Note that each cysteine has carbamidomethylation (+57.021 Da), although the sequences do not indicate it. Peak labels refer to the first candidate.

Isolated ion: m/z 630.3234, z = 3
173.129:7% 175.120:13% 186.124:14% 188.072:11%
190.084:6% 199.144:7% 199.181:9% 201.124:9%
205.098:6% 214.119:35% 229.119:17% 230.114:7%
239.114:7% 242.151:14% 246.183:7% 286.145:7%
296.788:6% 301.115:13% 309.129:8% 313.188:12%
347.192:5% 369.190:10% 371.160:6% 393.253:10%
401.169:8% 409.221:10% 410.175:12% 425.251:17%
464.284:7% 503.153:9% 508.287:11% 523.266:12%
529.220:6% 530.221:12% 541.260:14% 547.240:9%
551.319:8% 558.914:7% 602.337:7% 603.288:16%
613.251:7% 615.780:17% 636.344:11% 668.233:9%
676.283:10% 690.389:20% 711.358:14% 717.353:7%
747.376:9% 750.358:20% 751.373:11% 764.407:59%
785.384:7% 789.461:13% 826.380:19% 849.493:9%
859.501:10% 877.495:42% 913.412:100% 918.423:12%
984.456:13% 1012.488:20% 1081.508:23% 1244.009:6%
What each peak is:
246.18  y2
393.25  y3
464.28  y4
551.32  y5
711.36  y6
826.38  y7
913.41  y8
1012.49  y9
717.35  y13^2
242.15  b3
764.41  b8
877.50  b9
747.38  b8-17
859.50  b9-18
409.22  int(ITHG)
Proposed sequence: GALITHGNIVSDCSAFVK, probability 99%
Chemical formula: C82H133N23O26S; Source protein: Long-chain-fatty-acid--CoA ligase (ACSL1, M3YI61); Residues: 285-302; Neutral mass: 1887.948 Da; Stretches of unproven order: G1-L3, I4-T5, H6-N8, V17-K18

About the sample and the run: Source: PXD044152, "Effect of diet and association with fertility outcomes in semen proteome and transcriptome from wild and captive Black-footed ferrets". Species sampled: Mustela nigripes. Conditions of this sample: material: semen (pooled by diet group); method: C18 nanoLC 60 min, Orbitrap Exploris 480, data-dependent acquisition. For digestion, trypsin was used.